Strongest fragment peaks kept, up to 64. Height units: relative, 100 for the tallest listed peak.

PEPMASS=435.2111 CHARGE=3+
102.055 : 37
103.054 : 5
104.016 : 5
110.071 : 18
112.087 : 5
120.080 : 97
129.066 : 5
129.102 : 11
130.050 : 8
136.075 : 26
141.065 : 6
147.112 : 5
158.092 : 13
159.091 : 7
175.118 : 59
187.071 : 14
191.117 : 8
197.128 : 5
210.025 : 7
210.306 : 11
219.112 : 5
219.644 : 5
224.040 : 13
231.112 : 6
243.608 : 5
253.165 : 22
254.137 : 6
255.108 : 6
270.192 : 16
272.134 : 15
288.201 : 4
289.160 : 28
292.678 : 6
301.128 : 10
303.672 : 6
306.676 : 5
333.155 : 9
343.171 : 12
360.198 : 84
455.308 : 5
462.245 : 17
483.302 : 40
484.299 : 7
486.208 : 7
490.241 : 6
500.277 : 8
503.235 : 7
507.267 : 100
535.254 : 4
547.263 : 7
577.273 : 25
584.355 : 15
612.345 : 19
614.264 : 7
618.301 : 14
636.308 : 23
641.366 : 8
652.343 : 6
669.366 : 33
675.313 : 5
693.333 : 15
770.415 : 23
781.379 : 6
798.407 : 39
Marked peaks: y1+ +R = 175.118; y3+ +TW = 462.245; y4+ +D = 577.273; b2+ +YH = 301.128; b4+ +GQ = 486.208; b4++ = 243.608; b5+ +Q = 614.264; y1-NH3+ = 158.092; immonium H = 110.071; immonium R-NH3 = 112.087; immonium Y = 136.075; immonium W = 159.091
Rank 1: YHGQQIDTWR [0.99]
Explained intensity: 19%; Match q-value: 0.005; Precursor neutral mass: 1302.611 Da

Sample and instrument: Digestion: trypsin. The experiment used Q Exactive HF as its mass spectrometer.